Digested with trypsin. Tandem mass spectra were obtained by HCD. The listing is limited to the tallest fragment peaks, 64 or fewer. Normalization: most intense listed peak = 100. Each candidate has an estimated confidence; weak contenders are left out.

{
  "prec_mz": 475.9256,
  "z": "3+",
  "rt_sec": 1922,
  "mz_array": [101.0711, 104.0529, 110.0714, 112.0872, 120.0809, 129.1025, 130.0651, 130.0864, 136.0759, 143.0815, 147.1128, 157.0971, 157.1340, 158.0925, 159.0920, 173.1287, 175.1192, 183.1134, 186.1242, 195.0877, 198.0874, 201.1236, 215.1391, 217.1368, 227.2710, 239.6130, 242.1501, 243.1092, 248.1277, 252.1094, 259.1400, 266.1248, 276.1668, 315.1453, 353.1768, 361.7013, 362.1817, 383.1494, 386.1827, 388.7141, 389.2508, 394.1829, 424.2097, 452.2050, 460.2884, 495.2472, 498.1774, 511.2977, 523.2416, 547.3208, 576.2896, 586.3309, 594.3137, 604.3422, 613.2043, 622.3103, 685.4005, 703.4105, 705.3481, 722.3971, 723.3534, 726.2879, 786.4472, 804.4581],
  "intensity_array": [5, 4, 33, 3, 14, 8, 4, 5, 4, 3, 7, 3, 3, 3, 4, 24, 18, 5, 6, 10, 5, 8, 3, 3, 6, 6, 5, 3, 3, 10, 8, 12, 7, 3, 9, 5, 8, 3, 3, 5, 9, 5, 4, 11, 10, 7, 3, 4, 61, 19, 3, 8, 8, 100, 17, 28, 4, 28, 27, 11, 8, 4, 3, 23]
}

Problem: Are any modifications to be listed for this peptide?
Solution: No reportable modification.

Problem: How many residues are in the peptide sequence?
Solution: It contains 14 residues.

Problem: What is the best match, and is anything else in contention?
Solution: HGAWAVTVGSAITR (confidence 99%)

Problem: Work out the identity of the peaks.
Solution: y1 = 175.1192; y2 = 276.1668; y3 = 389.2508; y4 = 460.2884; y5 = 547.3208; y6 = 604.3422; y7 = 703.4105; y8 = 804.4581; b2 = 195.0877; b3 = 266.1248; b4 = 452.2050; b5 = 523.2416; b6 = 622.3103; b7 = 723.3534; b7^2+ = 362.1817; y1-NH3 = 158.0925; y2-NH3 = 259.1400; y3-H2O^2+ = 186.1242; y6-H2O = 586.3309; y7-H2O = 685.4005; y8-H2O = 786.4472; b7-H2O = 705.3481; b7-H2O^2+ = 353.1768; a4 = 424.2097; a5 = 495.2472; a6 = 594.3137; internal VG-CO = 129.1025; internal VG = 157.0971; internal VT-CO = 173.1287; internal VT-H2O = 183.1134; internal VT = 201.1236; internal IT = 215.1391; internal GAW = 315.1453; internal GAWA = 386.1827; H immonium = 110.0714; R-NH3 immonium = 112.0872; W immonium = 159.0920

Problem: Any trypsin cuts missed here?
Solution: Count: 0.